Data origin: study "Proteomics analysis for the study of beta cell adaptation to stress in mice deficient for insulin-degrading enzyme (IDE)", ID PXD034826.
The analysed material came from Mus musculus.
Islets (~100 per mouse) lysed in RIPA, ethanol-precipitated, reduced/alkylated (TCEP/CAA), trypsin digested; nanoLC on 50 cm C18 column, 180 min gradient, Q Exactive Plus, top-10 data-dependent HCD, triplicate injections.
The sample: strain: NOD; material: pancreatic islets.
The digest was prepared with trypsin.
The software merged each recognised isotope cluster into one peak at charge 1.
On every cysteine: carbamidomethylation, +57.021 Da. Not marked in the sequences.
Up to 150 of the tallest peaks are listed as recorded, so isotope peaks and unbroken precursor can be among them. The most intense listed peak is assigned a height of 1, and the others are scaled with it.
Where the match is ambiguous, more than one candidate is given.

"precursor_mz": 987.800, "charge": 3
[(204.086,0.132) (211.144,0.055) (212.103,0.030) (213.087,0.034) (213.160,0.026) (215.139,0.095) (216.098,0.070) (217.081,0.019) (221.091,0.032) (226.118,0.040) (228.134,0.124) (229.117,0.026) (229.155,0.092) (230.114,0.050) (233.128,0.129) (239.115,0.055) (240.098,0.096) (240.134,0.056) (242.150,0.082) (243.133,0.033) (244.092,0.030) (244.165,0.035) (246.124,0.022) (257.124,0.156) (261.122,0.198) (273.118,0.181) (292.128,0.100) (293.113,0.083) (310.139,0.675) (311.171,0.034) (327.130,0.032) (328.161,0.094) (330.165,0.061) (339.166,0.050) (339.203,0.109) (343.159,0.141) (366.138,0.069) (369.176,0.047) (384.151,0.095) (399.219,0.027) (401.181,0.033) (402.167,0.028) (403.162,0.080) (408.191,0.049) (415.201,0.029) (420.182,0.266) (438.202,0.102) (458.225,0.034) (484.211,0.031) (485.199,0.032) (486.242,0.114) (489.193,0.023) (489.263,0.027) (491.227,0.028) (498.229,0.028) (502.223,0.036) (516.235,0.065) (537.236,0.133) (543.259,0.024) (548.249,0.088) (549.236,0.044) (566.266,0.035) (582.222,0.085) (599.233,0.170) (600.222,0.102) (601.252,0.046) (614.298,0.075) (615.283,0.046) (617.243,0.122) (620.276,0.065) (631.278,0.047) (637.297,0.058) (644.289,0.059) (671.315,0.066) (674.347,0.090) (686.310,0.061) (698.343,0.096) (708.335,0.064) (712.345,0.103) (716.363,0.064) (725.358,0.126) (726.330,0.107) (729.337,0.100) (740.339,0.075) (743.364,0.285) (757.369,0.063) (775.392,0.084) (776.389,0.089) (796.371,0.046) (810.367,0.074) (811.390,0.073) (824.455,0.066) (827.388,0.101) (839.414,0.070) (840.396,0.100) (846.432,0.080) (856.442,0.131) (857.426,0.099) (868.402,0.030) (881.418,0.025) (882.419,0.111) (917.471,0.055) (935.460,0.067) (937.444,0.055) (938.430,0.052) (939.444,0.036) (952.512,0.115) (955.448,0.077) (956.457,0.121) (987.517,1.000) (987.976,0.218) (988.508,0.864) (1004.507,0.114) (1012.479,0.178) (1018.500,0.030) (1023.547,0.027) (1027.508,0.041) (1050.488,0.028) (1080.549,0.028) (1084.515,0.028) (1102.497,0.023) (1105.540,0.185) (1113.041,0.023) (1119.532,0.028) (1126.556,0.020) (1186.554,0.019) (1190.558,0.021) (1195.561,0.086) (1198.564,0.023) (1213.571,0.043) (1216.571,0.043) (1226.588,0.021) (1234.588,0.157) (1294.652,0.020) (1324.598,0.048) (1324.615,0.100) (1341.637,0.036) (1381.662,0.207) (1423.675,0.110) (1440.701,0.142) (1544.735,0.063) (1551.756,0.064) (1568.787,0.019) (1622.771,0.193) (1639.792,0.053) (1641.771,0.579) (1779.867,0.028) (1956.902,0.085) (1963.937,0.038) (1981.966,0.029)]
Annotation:
- int. SAA-H2O, 212.103
- b2, 216.098
- int. AGV, 228.134
- int. SAA, 230.114
- int. QAG, 257.124
- b3, 273.118
- y2-H2O, 292.128
- y2-NH3, 293.113
- y2, 310.139
- int. AQQ, 328.161
- int. PLQ, 339.203
- int. AGVD, 343.159
- b4-NH3, 384.151
- b4, 401.181
- y3, 438.202
- b5-H2O, 484.211
- b5-NH3, 485.199
- int. AQQY, 491.227
- b5, 502.223
- y4-H2O, 548.249
- y4-NH3, 549.236
- y4, 566.266
- b6-H2O, 599.233
- b6-NH3, 600.222
- b6, 617.243
- y5-NH3, 620.276
- y5, 637.297
- b12++, 671.315
- y6, 708.335
- b13-NH3++, 712.345
- b8-NH3, 810.367
- b15-H2O++, 811.390
- b8, 827.388
- b16-NH3++, 840.396
- b9-H2O, 937.444
- b9-NH3, 938.430
- b9, 955.448
- b20-NH3++, 1018.500
- b11-NH3, 1195.561
- b24++, 1198.564
- b12-NH3, 1324.598
- b12, 1341.637
- b13-NH3, 1423.675
- b13, 1440.701
- b14-NH3, 1551.756
- b15-NH3, 1622.771
- b15, 1639.792
- b19-H2O, 1963.937
- b19, 1981.966
ID: QSGQTDPLQKEEVQAGVDAANSAAQQYQ 0.90
Theoretical neutral mass: 2960.3748 Da; Explained intensity: 32%; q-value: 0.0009; Stretches of unproven order: Q1-S2, P7-L8, K10-E12, Q14-A15, G16-A19, A20-S22, Y27-Q28